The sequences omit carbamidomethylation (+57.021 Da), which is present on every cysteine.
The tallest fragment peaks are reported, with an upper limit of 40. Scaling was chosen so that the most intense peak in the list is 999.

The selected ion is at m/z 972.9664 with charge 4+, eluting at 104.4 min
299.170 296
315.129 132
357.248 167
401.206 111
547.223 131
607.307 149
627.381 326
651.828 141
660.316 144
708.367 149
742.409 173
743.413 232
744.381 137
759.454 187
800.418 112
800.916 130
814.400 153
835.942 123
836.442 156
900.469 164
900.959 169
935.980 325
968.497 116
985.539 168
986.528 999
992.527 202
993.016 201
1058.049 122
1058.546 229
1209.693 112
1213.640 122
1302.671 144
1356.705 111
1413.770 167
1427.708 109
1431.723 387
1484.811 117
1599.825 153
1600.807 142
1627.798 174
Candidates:
1. ALNFFTMAAGDAYNDTAMLAEADAGFFFRPPAHLPK - probable
Modified residues: none; Calculated monoisotopic mass: 3887.8440 Da; Mass error: -1.9 ppm; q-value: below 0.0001; Source protein: phosphoserine phosphatase (thrH, A0A0K2GIK2); Position in protein: 145-180; Taxon: Nitrospira moscoviensis; Stretches of unproven order: A1-N3, F4-A17, G25-F26, F27-R29, P30-H33, L34-K36
Annotation:
* 357.248 = y3
* 759.454 = y7
* 1209.693 = y10
* 1413.770 = y12
* 1484.811 = y13
* 1599.825 = y14
* 800.418 = y14²⁺
* 835.942 = y15²⁺
* 900.469 = y16²⁺
* 935.980 = y17²⁺
* 992.527 = y18²⁺
* 1058.049 = y19²⁺
* 299.170 = b3
* 315.129 = AAGD internal
* 800.916 = y14²⁺+i
* 836.442 = y15²⁺+i
* 1058.546 = y19²⁺+i

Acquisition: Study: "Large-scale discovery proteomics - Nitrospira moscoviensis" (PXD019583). organism=Nitrospira moscoviensis. Conditions of this sample: run type: fraction series; strain: M-1; genome: NZ_CP011801.1; material: cells; medium: NOB mineral salts medium with nitrite; setting: membrane bioreactor, steady state; extract: soluble protein fraction, high pH reversed-phase fractionated; fraction: high pH fraction 8. Digested with trypsin. Source instrument: Q Exactive.